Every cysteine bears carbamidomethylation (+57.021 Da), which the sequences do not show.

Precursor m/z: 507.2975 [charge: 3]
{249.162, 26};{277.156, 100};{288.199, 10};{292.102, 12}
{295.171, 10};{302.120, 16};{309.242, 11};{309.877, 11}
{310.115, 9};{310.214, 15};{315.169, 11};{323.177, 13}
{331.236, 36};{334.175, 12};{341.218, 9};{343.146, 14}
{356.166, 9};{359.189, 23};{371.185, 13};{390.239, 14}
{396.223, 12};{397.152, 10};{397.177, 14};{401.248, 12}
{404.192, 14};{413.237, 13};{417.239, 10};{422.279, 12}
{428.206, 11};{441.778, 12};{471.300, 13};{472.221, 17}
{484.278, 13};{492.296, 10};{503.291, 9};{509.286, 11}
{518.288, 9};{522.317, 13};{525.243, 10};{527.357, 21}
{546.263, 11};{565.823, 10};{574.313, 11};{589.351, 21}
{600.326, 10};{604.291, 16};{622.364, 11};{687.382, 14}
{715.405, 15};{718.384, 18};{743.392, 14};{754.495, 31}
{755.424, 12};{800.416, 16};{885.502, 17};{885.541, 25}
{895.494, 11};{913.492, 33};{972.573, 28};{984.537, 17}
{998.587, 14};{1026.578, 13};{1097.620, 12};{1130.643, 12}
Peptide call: YLLGTSMARPVIAK (0.99)
Modifications: none | Molecular formula: C69H118N18O18S | Monoisotopic mass: 1518.8592 Da | Explained intensity: 36% | Backbone bonds with an ion: 8 of 13 | Protein match: argininosuccinate synthase (LOC123442236, A0A8I7B3H4) | Position in protein: 162-175 | Species: Hordeum vulgare | Precursor neutral mass: 1518.871 Da | Residues the ladder does not order: Y1-L2, G4-T5, A8-R9, P10-V11, I12-A13
Peaks accounted for: a2 249.162, b2 277.156, internal PVI 310.214, y3 331.236, internal MAR 359.189, b3 390.239, y5 527.357, y11++ 565.823, y12++ 622.364, b13++ 687.382, y7 754.495, y8 885.541, y9 972.573, y11 1130.643

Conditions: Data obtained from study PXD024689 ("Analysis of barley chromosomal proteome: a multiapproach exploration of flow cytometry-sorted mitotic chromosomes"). Sample origin: Hordeum vulgare. The study characterises the proteome of barley mitotic metaphase chromosomes purified by flow cytometric sorting, testing several nuclease-assisted protein extraction and peptide fractionation protocols. Enrichment of chromosomal proteins was assessed against the original root-tip homogenate and the chromosome-depleted fraction. Experimental condition: strain: Morex. The protease here was trypsin. Data were collected on maXis.